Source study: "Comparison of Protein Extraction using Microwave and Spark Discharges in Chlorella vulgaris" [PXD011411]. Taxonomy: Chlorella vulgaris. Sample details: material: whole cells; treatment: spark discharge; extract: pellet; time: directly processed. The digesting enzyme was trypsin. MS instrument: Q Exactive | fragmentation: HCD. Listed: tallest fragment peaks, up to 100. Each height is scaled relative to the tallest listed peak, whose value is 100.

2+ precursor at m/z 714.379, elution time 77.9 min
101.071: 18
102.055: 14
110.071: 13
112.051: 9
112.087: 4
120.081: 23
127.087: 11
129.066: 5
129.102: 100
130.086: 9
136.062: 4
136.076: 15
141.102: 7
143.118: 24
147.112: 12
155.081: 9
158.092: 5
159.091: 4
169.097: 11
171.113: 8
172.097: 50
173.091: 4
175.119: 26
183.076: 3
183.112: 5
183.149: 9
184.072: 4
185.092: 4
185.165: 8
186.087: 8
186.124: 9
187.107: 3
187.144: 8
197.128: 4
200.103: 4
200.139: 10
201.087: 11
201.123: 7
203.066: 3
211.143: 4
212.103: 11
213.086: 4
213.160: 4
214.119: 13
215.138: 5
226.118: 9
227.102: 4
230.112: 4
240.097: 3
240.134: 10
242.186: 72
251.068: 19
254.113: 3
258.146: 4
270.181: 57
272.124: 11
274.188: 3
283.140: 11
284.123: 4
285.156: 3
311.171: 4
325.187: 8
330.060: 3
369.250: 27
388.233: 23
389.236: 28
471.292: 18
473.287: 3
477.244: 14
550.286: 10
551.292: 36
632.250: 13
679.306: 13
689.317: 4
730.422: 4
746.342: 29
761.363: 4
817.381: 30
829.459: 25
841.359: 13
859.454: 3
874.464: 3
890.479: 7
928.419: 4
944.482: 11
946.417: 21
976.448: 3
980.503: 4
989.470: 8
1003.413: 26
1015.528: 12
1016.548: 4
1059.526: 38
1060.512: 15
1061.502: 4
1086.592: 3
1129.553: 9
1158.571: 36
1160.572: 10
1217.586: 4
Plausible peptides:
1. [+57.0215]-VLVLEAGPDNTSR (medium, 65%)
Neutral mass: 1426.743 Da
Annotation: immonium E (102.055), immonium R-NH3 (112.087), a_1 (129.102), y_1-NH3 (158.092), y_1 (175.119), int. AGP (226.118), a_2 (242.186), b_2 (270.181), b_3 (369.250), y_4 (477.244), y_6 (689.317), y_7 (746.342), y_8 (817.381), y_9-H2O (928.419), y_9 (946.417), y_10 (1059.526), y_11 (1158.571)